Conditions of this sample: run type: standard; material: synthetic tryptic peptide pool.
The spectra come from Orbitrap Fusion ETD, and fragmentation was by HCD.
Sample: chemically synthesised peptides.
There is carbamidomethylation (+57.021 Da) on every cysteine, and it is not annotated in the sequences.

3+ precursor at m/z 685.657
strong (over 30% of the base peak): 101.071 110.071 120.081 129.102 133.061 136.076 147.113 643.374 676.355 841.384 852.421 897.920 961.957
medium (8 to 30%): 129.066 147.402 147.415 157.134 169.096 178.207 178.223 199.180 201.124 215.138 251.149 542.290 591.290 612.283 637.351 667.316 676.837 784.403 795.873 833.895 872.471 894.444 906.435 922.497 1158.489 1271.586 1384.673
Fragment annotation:
m/z 133.06: y2
m/z 129.07: b2
m/z 1158.49: b10
m/z 1271.59: b11
m/z 1384.67: b12
m/z 841.38: b14++
m/z 897.92: b15++
m/z 961.96: b16++
m/z 101.07: a2
m/z 251.15: internal LH
m/z 110.07: immonium H
m/z 120.08: immonium F
Possible identities:
1) AGQESQHCFLLLHCLQGG: 0.90
Modifications: only the fixed ones; Formula: C87H135N27O27S2; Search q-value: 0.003; Observed mass: 2053.949 Da; Peptide ends: one end was not made by the enzyme